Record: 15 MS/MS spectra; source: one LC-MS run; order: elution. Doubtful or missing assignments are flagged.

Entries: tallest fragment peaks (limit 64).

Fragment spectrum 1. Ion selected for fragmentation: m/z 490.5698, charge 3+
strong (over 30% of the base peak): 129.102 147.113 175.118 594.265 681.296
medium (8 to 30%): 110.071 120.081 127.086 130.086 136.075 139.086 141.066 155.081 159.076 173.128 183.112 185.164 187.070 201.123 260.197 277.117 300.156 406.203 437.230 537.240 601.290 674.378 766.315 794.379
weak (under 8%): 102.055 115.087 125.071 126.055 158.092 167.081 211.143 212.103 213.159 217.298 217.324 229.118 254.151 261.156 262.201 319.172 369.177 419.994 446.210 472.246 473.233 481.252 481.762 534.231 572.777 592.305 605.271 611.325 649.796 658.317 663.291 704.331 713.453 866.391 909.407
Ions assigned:
147.113,y1+
572.777,y9++
601.290,y10++
658.317,y11++
155.081,b2+
129.102,y1-H2O+
130.086,y1-NH3+
649.796,y11-NH3++
127.086,a2+
102.055,immonium E
110.071,immonium H
120.081,immonium F
136.075,immonium Y
Candidates, best first:
1. GPNGYGFH(+57.02)LHGEK (less likely)
2. GPNGYGFHLH(+57.02)GEK (less likely)
3. GPNGYGFHLHGE(+57.02)K (less likely)

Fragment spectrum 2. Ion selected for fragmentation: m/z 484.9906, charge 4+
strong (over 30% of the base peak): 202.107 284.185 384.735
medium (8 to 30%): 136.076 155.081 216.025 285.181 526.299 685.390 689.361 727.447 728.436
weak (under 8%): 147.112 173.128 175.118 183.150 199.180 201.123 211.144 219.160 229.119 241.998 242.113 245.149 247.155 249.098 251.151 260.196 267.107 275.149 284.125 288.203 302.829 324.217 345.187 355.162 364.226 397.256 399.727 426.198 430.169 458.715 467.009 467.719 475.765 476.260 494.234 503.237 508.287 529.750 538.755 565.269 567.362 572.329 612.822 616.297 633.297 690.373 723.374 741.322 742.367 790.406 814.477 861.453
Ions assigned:
147.112,y1+
260.196,y2+
397.256,y3+
526.299,y4+
689.361,y5+
345.187,y5++
790.406,y6+
861.453,y7+
467.719,b8++
503.237,b9++
538.755,b10++
508.287,y4-H2O+
275.149,b2-H2O+
633.297,b5-H2O+
458.715,b8-H2O++
494.234,b9-H2O++
529.750,b10-H2O++
565.269,b11-H2O++
284.125,int PGE
355.162,int PGEA
426.198,int PGEAA
430.169,int YEH
136.076,immonium Y
Candidates, best first:
1. (+42.01)-LHDKDPGEAAATYEHIK (highly likely)
Mods: acetylation on the N-terminus
Elemental formula: C85H129N23O29
Error: +0.3 ppm

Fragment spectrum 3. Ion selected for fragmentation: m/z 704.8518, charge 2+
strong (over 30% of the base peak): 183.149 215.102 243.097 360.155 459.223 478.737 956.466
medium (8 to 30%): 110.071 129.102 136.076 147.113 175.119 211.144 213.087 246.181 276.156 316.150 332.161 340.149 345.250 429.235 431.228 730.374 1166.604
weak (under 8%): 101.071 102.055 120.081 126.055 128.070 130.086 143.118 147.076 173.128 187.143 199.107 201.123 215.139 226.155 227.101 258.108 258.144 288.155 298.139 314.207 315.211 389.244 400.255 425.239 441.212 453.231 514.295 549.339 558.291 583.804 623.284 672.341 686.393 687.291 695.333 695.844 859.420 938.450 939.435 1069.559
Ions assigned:
147.113,y1+
246.181,y2+
400.255,y4+
730.374,y7+
859.420,y8+
956.466,y9+
478.737,y9++
1069.559,y10+
1166.604,y11+
583.804,y11++
243.097,b2+
340.149,b3+
453.231,b4+
129.102,y1-H2O+
130.086,y1-NH3+
938.450,y9-H2O+
939.435,y9-NH3+
215.102,a2+
425.239,a4+
695.844,p-H2O++
183.149,int PI-CO
199.107,int EP-CO
211.144,int PI
227.101,int EP
102.055,immonium E
Candidates, best first:
1. (+26.02)-SEPIPESNEGPVK (highly likely)
Mods: an acetaldehyde adduct on the N-terminus
Error: +0.6 ppm
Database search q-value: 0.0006

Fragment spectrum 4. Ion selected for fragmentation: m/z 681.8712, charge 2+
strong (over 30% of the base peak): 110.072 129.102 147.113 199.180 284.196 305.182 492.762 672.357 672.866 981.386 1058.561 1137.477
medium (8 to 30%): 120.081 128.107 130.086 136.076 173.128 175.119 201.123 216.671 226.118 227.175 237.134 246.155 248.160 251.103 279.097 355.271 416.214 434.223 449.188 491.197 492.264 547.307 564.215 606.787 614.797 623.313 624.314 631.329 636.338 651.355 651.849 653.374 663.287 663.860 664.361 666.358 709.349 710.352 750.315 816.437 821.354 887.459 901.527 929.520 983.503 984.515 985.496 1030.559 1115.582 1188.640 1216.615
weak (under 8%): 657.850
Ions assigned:
147.113,y1+
248.160,y2+
305.182,y3+
434.223,y4+
547.307,y5+
653.374,b5+
816.437,b6+
929.520,b7+
1058.561,b8+
1115.582,b9+
129.102,y1-H2O+
130.086,y1-NH3+
416.214,y4-H2O+
128.107,a1+
901.527,a7+
1030.559,a8+
672.866,p-H2O++
136.076,immonium Y
Candidates, best first:
1. (+42.01)-LNRLNYIEGTK (about even)

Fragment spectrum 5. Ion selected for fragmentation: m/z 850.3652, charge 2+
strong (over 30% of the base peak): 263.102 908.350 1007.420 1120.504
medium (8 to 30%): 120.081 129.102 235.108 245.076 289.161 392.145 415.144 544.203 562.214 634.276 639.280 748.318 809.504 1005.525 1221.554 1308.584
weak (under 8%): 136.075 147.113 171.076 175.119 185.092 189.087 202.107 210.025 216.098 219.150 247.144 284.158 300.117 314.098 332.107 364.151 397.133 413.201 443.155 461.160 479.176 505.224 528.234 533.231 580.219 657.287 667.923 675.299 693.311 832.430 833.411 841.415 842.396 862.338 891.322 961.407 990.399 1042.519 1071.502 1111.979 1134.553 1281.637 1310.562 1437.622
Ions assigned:
175.119,y1+
289.161,y3+
533.231,y5+
634.276,y6+
748.318,y7+
908.350,y8+
1007.420,y9+
1120.504,y10+
1221.554,y11+
1308.584,y12+
1437.622,y13+
263.102,b2+
392.145,b3+
479.176,b4+
580.219,b5+
693.311,b6+
891.322,y8-NH3+
990.399,y9-NH3+
461.160,b4-H2O+
562.214,b5-H2O+
675.299,b6-H2O+
235.108,a2+
364.151,a3+
171.076,int ST-H2O
189.087,int ST
216.098,int NT
245.076,int DE
314.098,int DES-H2O
332.107,int DES
120.081,immonium F
Candidates, best first:
1. FDESTIVC(+57.02)NTS(+27.99)EGGR (highly likely)
Mods: carbamidomethylation on C8 and formylation on S11
Elemental formula: C68H106N20O29S
Error: +0.2 ppm
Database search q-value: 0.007

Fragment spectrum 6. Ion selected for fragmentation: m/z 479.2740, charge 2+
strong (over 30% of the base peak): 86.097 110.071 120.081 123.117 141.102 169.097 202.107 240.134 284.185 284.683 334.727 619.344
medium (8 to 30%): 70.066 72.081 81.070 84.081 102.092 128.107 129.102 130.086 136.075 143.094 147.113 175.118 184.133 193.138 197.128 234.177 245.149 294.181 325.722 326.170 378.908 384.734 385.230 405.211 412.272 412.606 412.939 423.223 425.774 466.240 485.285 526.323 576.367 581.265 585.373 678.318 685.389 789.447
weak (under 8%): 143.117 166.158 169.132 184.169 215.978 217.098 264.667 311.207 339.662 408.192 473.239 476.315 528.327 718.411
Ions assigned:
147.113,y1+
294.181,y2+
423.223,y3+
619.344,y5+
718.411,y6+
789.447,y7+
169.097,b2+
240.134,b3+
129.102,y1-H2O+
130.086,y1-NH3+
405.211,y3-H2O+
141.102,a2+
326.170,int PVE
473.239,int PVEF
70.066,immonium P
72.081,immonium V
84.081,immonium K-NH3
120.081,immonium F
Candidates, best first:
1. (+26.02)-AAAVPVEFK (more likely than not)

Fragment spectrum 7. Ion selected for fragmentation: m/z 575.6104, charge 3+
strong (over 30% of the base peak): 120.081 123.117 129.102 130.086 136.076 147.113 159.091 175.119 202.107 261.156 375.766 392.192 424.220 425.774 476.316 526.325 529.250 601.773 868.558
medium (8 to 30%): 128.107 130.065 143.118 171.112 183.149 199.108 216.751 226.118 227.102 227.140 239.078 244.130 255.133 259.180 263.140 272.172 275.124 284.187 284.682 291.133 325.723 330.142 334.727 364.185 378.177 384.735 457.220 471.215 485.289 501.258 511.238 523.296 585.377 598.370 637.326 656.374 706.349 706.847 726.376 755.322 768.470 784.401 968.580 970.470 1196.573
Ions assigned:
147.113,y1+
261.156,y2+
424.220,y3+
637.326,y5+
784.401,y6+
970.470,y7+
1196.573,y9+
255.133,b2+
392.192,b3+
529.250,b4+
378.177,b6++
471.215,b7++
601.773,b9++
129.102,y1-H2O+
130.086,y1-NH3+
244.130,y2-NH3+
511.238,b4-H2O+
227.140,a2+
501.258,a4+
120.081,immonium F
136.076,immonium Y
159.091,immonium W
Candidates, best first:
1. (+26.02)-LDHHPEWFNVYNK (highly likely)
Mods: an acetaldehyde adduct on the N-terminus
Error: -0.8 ppm
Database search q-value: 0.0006

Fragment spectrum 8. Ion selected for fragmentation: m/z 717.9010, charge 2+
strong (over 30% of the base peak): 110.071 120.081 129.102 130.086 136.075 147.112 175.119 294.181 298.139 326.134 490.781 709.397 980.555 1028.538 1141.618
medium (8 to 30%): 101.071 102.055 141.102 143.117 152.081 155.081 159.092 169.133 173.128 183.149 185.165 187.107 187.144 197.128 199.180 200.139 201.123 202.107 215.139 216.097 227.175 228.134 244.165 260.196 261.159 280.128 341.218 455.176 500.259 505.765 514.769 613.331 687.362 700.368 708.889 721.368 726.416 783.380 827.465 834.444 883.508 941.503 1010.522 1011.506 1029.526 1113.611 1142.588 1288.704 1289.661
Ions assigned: no assignments
Candidates, best first: unassigned

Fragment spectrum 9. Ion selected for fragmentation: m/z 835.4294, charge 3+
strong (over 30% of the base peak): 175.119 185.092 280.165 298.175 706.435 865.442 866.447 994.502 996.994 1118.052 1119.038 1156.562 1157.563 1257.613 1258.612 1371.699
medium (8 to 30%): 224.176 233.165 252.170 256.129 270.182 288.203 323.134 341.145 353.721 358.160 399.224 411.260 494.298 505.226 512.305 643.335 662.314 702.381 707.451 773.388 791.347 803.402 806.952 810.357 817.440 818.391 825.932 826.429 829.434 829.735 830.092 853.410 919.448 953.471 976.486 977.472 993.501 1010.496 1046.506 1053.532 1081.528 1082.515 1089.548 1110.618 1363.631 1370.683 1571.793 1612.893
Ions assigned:
175.119,y1+
662.314,y6+
791.347,y7+
919.448,y8+
1363.631,y12+
853.410,y15++
953.471,y17++
996.994,y18++
1053.532,y19++
1118.052,y20++
270.182,b2+
399.224,b3+
512.305,b4+
252.170,b2-H2O+
494.298,b4-H2O+
829.434,p-H2O+++
358.160,int EEV
Candidates, best first:
1. (+42.01)-VKEISSLTQLSEEVKESAEEAR (less likely)

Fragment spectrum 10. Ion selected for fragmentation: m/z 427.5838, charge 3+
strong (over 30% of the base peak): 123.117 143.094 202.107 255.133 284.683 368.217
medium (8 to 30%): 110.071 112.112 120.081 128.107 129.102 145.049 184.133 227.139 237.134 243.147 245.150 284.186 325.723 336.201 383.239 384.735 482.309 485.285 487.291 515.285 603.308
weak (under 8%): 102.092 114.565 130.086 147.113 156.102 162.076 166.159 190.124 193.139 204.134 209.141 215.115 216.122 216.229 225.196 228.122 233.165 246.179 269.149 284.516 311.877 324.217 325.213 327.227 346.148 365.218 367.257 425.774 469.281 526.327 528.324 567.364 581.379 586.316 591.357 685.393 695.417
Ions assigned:
147.113,y1+
246.179,y2+
383.239,y3+
482.309,y4+
581.379,y5+
695.417,y6+
255.133,b2+
368.217,b3+
515.285,b4+
586.316,b5+
129.102,y1-H2O+
130.086,y1-NH3+
112.112,a1+
227.139,a2+
487.291,a4+
336.201,int VVH
110.071,immonium H
120.081,immonium F
Candidates, best first:
1. (+26.02)-LDLFANVVHVK (highly likely)
Mods: an acetaldehyde adduct on the N-terminus
Error: +0.6 ppm
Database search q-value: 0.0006

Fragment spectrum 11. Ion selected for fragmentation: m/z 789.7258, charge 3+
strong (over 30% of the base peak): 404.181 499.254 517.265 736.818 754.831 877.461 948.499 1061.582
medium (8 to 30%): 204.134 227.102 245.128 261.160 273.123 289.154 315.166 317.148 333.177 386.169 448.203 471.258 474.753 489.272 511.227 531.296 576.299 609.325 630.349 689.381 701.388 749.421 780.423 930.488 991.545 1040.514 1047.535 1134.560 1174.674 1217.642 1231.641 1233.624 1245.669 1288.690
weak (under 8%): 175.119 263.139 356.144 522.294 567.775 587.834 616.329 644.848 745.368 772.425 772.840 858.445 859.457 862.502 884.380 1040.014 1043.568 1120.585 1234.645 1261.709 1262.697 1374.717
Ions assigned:
522.294,y4+
1047.535,y9+
1134.560,y10+
1040.014,y18++
289.154,b2+
884.380,b7+
511.227,b8++
567.775,b9++
1233.624,b10+
261.160,a2+
1040.514,y18++ isotope
Candidates, best first:
1. (+42.01)-FVHSENQHLVSPEALDFLDK (less likely)

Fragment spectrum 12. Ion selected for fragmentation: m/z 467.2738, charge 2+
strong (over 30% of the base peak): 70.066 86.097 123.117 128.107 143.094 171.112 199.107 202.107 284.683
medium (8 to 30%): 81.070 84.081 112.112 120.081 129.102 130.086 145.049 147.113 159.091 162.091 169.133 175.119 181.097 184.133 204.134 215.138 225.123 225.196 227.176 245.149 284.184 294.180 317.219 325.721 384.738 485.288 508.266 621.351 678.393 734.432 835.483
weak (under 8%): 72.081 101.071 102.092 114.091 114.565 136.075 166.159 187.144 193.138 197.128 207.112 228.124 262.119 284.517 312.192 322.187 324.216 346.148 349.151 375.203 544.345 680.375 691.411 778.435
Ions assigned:
147.113,y1+
204.134,y2+
317.219,y3+
544.345,y5+
691.411,y6+
129.102,y1-H2O+
130.086,y1-NH3+
225.123,b2-H2O+
128.107,a1+
215.138,a2+
349.151,int SFN
375.203,int FNL
84.081,immonium K-NH3
86.097,immonium L/I
120.081,immonium F
Candidates, best first:
1. (+42.01)-LSFNLLGK (more likely than not)

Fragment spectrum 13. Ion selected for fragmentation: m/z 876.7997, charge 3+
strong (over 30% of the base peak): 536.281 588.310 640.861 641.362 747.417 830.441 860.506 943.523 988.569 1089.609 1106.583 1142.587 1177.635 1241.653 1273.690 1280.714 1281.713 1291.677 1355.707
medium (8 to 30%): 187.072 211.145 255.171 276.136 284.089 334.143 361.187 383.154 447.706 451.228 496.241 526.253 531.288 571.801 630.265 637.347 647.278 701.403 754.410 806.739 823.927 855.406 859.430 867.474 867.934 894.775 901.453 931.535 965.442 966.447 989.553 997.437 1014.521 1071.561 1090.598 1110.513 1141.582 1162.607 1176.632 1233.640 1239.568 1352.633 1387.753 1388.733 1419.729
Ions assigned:
747.417,y6+
860.506,y7+
931.535,y8+
988.569,y9+
1089.609,y10+
1176.632,y11+
1273.690,y12+
637.347,y12++
1387.753,y13+
830.441,y23+++
754.410,b6+
901.453,b7+
451.228,b7++
1014.521,b8+
1071.561,b9+
536.281,b9++
1142.587,b10+
571.801,b10++
1241.653,b11+
1355.707,b12+
Candidates, best first:
1. (+26.02)-IREESLM(+15.99)LGAVNPSTGALPFQSLR (less likely)

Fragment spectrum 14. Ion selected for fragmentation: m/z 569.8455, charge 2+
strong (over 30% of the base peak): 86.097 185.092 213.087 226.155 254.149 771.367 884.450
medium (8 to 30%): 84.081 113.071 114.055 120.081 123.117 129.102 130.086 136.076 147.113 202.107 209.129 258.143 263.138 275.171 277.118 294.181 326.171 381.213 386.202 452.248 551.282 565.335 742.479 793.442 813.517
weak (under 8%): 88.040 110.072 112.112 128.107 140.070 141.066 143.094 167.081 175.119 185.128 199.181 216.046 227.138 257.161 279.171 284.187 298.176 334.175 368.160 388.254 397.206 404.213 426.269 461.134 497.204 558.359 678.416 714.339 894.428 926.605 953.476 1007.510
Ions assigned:
147.113,y1+
275.171,y2+
388.254,y3+
558.359,y5+
742.479,y7+
813.517,y8+
926.605,y9+
213.087,b2+
326.171,b3+
397.206,b4+
129.102,y1-H2O+
130.086,y1-NH3+
257.161,y2-H2O+
258.143,y2-NH3+
114.055,a1+
185.092,a2+
298.176,a3+
84.081,immonium K-NH3
86.097,immonium L/I
88.040,immonium D
Candidates, best first:
1. (+26.02)-DAIAALGLLQK (highly likely)
Mods: an acetaldehyde adduct on the N-terminus
Error: +0.6 ppm
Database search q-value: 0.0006

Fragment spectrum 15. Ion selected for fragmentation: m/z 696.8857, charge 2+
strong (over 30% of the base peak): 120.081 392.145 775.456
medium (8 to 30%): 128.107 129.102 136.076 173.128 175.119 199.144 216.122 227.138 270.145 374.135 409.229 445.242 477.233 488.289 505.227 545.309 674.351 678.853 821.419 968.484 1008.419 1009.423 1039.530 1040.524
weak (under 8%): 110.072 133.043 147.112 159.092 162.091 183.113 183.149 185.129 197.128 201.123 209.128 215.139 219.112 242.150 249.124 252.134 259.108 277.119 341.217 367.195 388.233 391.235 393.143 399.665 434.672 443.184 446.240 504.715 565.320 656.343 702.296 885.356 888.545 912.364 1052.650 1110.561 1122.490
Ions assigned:
175.119,y1+
409.229,y3+
565.320,y5+
775.456,y7+
388.233,y7++
888.545,y8+
277.119,b2+
392.145,b3+
505.227,b4+
259.108,b2-H2O+
374.135,b3-H2O+
162.091,a1+
249.124,a2+
477.233,a4+
197.128,int VP
110.072,immonium H
120.081,immonium F
Candidates, best first:
1. (+42.01)-FSDLIPIGVPHR (highly likely)
Mods: acetylation on the N-terminus
Elemental formula: C65H101N17O17
Error: +0.5 ppm
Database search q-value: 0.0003

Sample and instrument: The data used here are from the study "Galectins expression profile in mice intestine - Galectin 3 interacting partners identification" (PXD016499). The sample was obtained from Mus musculus. Sample details: strain: C57BL/6; material: jejunum enterocytes. Digestion enzyme: trypsin. Note that fragmentation was by HCD.